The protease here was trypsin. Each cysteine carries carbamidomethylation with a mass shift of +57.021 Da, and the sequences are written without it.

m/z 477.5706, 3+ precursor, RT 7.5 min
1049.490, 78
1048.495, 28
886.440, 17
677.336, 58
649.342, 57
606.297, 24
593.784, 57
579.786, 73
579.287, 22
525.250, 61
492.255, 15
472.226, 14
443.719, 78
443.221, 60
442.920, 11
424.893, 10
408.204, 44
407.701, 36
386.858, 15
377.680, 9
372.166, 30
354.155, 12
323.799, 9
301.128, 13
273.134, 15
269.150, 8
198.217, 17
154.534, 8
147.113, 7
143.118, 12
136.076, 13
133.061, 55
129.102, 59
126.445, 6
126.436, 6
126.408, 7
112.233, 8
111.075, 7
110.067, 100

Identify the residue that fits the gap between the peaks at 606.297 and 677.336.
Gap: 71.039 | Match: alanine (A) | Residue mass: 71.037

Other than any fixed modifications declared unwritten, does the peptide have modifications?
No, there is none to report.

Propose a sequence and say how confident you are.
RTYANAHAYHIN, probability 0.99

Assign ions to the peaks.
{"y1": 133.061, "Y immonium": 136.076, "internal HAY": 372.166, "y6^2": 377.680, "b7^2": 407.701, "b8^2": 443.221, "b4": 492.255, "b5": 606.297, "a6": 649.342, "b6": 677.336, "b9": 1048.495}

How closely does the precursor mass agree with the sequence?
The calculated m/z comes out at 477.5690, for an error of +3.4 ppm.

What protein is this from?
Protein phosphatase PP2A regulatory subunit B (SMACR_04241, A0A8S8ZUE0), residues 181 to 192.

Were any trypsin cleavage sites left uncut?
The sequence shows 1: after R1.

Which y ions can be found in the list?
y1 and y6.